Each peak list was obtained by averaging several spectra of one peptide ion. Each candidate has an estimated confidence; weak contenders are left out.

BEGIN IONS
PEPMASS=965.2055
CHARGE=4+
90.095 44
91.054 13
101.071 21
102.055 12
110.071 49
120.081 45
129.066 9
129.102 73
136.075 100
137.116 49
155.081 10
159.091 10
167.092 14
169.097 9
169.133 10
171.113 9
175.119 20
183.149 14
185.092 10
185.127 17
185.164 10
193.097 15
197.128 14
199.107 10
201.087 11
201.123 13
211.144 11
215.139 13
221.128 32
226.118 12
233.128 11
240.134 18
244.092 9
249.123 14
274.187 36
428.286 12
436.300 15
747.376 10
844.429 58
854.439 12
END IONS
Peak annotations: 175.12 (y1 +R), 274.19 (y2 +V), 747.38 (y6), 844.43 (y7 +P), 240.13 (b2-H2O), 101.07 (Q immonium), 102.06 (E immonium), 110.07 (H immonium), 120.08 (F immonium), 136.08 (Y immonium)
Matches:
1. KEIPDEVHVDPYLC(+57.02)TYYYEIN(+0.98)N(+0.98)QKPPFNDVR - 0.60

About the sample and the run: Organism of origin: Escherichia coli. For these spectra the fragmentation method was HCD.